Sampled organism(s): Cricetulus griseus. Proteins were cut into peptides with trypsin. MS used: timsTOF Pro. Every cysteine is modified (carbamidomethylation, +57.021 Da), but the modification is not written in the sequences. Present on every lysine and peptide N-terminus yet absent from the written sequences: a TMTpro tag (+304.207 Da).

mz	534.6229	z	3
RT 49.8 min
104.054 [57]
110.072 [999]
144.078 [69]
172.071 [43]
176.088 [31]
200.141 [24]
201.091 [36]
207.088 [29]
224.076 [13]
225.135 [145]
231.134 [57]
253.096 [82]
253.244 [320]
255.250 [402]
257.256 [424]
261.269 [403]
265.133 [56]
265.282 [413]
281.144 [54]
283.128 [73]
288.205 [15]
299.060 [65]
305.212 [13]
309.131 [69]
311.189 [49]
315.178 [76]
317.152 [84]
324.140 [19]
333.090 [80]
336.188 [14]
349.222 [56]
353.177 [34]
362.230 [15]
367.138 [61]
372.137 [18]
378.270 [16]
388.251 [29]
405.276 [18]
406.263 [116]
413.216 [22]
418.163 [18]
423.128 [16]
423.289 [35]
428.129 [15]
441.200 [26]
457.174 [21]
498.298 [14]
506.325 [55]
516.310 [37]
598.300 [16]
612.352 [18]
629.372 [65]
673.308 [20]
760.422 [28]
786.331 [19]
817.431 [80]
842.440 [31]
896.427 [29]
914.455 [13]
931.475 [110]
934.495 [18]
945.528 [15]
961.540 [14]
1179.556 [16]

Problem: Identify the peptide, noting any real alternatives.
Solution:
- TQHNGMNNIIR | confident

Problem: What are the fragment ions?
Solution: 104.054: M immonium, 110.072: H immonium, 288.205: y2, 305.212: whole tag, 309.131: int. HNG, 336.188: b3^2, 378.270: a1, 406.263: b1, 413.216: b5-NH3^2, 498.298: y4-NH3, 506.325: a2, 516.310: b2-H2O, 612.352: y5-NH3, 629.372: y5, 760.422: y6, 817.431: y7, 842.440: b5, 914.455: y8-NH3, 931.475: y8, 1179.556: y10-NH3